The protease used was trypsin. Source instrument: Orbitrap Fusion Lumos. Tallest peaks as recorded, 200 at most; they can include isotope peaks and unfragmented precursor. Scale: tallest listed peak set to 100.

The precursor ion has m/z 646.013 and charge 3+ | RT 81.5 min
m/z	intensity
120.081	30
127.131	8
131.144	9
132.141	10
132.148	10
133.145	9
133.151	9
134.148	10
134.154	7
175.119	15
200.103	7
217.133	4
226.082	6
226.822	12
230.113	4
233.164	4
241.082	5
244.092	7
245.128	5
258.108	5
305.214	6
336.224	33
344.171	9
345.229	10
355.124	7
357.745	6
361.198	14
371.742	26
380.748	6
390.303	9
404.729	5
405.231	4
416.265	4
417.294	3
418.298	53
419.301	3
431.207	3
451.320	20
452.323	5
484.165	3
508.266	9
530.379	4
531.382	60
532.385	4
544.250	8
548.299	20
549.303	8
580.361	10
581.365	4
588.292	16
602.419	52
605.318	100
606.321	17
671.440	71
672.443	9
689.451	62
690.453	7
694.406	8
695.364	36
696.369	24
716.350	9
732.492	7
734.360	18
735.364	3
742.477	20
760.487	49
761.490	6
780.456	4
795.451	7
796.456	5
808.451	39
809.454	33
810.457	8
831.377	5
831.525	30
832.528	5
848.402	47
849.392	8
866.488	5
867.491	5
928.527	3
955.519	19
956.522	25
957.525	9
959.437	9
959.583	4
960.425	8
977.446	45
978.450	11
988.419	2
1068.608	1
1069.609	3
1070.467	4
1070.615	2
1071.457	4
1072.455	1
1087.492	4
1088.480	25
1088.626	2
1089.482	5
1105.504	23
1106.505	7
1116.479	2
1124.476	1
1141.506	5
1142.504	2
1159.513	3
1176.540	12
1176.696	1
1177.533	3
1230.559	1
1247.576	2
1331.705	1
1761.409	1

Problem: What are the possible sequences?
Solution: (tmtpro)-LLASAAQENEPFWR - 99%

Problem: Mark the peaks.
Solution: 120.081 F immonium, 127.131 reporter ion, 131.144 reporter ion, 132.141 reporter ion, 132.148 reporter ion, 133.145 reporter ion, 133.151 reporter ion, 134.148 reporter ion, 134.154 reporter ion, 175.119 y1, 200.103 int(AQ), 217.133 int(PF-CO), 226.082 int(EN-H2O), 230.113 int(ASA), 244.092 int(EN), 245.128 int(PF), 258.108 int(QE), 305.214 intact tag, 344.171 y2-NH3, 361.198 y2, 390.303 a1, 418.298 b1, 419.301 b1 13C, 431.207 int(PFW), 508.266 y3, 531.382 b2, 532.385 b2 13C, 544.250 y8-H2O^2+, 588.292 y4-NH3, 602.419 b3, 605.318 y4, 606.321 y4 13C, 671.440 b4-H2O, 672.443 b4-H2O 13C, 689.451 b4, 690.453 b4 13C, 716.350 y5-H2O, 732.492 a5, 734.360 y5, 735.364 y5 13C, 742.477 b5-H2O, 760.487 b5, 761.490 b5 13C, 831.377 y6-NH3, 831.525 b6, 832.528 b6 13C, 848.402 y6, 959.437 y7-H2O, 959.583 b7, 960.425 y7-NH3, 977.446 y7, 978.450 y7 13C, 1087.492 y8-H2O, 1088.480 y8-NH3, 1088.626 b8, 1089.482 y8-NH3 13C, 1105.504 y8, 1106.505 y8 13C, 1159.513 y9-NH3, 1176.540 y9, 1177.533 y9 13C, 1230.559 y10-NH3, 1247.576 y10, 1331.705 b10
Likely also present: (tmtpro)-NEFIFIATNEK(tmtpro)/3 at m/z 645.37, with 451.320 y1, 548.299 b2, 580.361 y2, 694.406 y3, 695.364 b3, 795.451 y4, 808.451 b4, 866.488 y5, 955.519 b5, 1068.608 b6